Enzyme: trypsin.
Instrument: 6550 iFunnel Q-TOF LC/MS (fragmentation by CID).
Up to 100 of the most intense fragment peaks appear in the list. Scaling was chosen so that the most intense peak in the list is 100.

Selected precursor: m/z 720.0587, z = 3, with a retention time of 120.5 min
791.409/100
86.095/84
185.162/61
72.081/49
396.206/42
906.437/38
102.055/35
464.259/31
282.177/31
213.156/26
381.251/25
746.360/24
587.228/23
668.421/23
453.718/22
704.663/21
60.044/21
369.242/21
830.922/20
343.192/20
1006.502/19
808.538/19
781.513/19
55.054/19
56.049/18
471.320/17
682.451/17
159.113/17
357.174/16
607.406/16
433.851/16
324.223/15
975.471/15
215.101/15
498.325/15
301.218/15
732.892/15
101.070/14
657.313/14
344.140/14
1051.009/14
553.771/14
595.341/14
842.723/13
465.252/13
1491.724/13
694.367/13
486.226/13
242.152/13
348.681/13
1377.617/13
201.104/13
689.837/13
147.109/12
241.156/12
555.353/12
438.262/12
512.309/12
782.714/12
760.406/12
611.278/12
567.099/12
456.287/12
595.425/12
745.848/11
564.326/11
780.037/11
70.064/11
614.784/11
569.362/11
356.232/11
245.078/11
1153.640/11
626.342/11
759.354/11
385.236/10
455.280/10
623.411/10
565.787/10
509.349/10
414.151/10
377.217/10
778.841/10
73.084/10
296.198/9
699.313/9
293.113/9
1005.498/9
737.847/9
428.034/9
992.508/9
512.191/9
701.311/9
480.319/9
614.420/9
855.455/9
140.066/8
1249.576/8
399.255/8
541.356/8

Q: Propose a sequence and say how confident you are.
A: {"VLSVVGLLQDEVDPMVSVMK": "almost certain"}

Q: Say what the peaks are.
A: 377.217 is y3, 464.259 is y4, 694.367 is y6, 791.409 is y7, 396.206 is y7^2, 906.437 is y8, 453.718 is y8^2, 1005.498 is y9, 1249.576 is y11, 1377.617 is y12, 745.848 is y13^2, 830.922 is y15^2, 213.156 is b2, 399.255 is b4, 498.325 is b5, 555.353 is b6, 668.421 is b7, 781.513 is b8, 1153.640 is b11, 282.177 is b3-H2O, 381.251 is b4-H2O, 480.319 is b5-H2O, 185.162 is a2, 344.140 is internal-DEV, 357.174 is internal-LQD, 60.044 is imm(S), 70.064 is imm(P), 72.081 is imm(V), 86.095 is imm(L/I), 101.070 is imm(Q), 102.055 is imm(E), 73.084 is imm(V)+i

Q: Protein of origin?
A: 26S proteasome regulatory subunit 4-B-like protein (L484_015161, W9SS15, Morus notabilis), residues 162 to 181; it is shared, with other genes numbering 1.

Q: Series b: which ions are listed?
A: b2, b4, b5, b6, b7, b8 and b11.

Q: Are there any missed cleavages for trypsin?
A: Zero.

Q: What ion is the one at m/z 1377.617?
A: It is y12 at m/z 1377.617: the last 12 residues (QDEVDPMVSVMK), charge 1+.